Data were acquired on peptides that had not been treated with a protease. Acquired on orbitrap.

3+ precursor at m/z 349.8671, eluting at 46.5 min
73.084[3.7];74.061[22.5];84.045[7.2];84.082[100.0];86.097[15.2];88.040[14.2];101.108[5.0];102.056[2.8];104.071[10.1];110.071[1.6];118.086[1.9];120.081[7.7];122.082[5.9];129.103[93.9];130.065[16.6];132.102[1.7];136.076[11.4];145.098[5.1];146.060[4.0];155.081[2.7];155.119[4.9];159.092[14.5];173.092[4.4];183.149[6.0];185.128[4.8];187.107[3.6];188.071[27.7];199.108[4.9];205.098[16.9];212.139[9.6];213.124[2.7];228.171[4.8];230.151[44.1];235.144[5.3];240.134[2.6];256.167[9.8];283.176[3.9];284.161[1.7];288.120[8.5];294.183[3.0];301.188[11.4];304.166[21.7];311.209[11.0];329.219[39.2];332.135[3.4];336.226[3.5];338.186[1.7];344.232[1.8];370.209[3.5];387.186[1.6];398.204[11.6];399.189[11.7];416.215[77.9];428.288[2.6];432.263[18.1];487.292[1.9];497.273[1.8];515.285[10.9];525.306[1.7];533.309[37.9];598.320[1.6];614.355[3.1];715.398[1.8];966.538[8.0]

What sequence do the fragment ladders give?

Precursor (3+) at m/z 349.8671: neutral mass 1046.579 Da.

In the y series, reading runs from the C-terminus and begins at water plus a proton (19.018):
y1 205.098: +186.080 = W
y2 304.166: +99.068 = V
y3 432.263: +128.097 = K
y4 533.309: +101.046 = T
The gap from the last y ion to the whole peptide (MH+) is 514.28, which corresponds to an unresolved gap

b ions, from the N-terminus, starting at a proton (1.007):
b2 230.151: +229.144 = perhaps K + T (order unknown)
b3 301.188: +71.037 = A
b4 416.215: +115.027 = D
b5 515.285: +99.070 = V

What the steps support is (229.144 Da)ADVTKVW; they leave the rest open.

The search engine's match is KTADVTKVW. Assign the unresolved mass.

- KT: calculated 229.143, observed 229.144
Total: 1046.576 Da calculated, 1046.579 Da from the precursor.

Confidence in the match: secure, 99%
Matched peaks:
y(1)	205.098
y(2)	304.166
y(3)	432.263
y(4)	533.309
b(2)	230.151
b(3)	301.188
b(4)	416.215
b(5)	515.285
b(2)-H2O	212.139
b(2)-NH3	213.124
b(3)-H2O	283.176
b(3)-NH3	284.161
b(4)-H2O	398.204
b(4)-NH3	399.189
b(5)-H2O	497.273
b(6)-H2O	598.320
a(1)	101.108
a(5)	487.292
int TAD	288.120
int VTK-H2O	311.209
int VTK	329.219
int TADV	387.186
int VTKV	428.288
immonium T	74.061
immonium K-NH3	84.082
immonium D	88.040
immonium W	159.092